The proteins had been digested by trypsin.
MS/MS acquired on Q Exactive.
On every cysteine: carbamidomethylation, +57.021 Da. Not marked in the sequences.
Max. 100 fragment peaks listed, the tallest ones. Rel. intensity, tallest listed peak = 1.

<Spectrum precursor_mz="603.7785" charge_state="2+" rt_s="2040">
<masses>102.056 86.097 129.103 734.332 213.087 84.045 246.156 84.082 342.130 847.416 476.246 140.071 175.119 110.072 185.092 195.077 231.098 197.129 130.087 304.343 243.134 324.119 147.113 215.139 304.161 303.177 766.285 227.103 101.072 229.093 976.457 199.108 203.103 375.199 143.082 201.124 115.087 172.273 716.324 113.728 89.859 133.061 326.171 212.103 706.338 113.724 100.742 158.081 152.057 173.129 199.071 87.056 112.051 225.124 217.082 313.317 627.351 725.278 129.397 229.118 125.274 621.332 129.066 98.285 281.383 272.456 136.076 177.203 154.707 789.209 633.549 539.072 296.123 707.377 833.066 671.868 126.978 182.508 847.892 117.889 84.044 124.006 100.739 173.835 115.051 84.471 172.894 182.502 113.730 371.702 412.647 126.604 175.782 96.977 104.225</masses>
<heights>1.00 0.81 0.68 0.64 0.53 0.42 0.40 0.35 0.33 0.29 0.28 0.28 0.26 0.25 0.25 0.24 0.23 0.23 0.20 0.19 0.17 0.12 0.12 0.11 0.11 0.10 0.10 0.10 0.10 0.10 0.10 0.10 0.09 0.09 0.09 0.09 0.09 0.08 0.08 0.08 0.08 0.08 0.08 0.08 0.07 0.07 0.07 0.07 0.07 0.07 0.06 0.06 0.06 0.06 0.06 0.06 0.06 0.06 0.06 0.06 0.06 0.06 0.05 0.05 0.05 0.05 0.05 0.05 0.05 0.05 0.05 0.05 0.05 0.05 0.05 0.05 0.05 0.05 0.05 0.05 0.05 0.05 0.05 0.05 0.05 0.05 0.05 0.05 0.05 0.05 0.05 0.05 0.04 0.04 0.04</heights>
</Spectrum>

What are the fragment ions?
a1 (102.056), Imm-L/I (86.097), y6 (734.332), b2-H2O (213.087), Imm-E-H2O (84.045), y2 (246.156), b3-H2O (342.130), y7 (847.416), y4 (476.246), y1 (175.119), b2 (231.098), y8 (976.457), a2 (203.103), y3 (375.199), y6-H2O (716.324)

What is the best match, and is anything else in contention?
* ETELEETEAR: 0.99

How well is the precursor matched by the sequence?
The error is +1.1 ppm, given a calculated m/z of 603.7779.

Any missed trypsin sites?
None.

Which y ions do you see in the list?
y1, y2, y3, y4, y6, y7 and y8.

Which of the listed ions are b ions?
b2.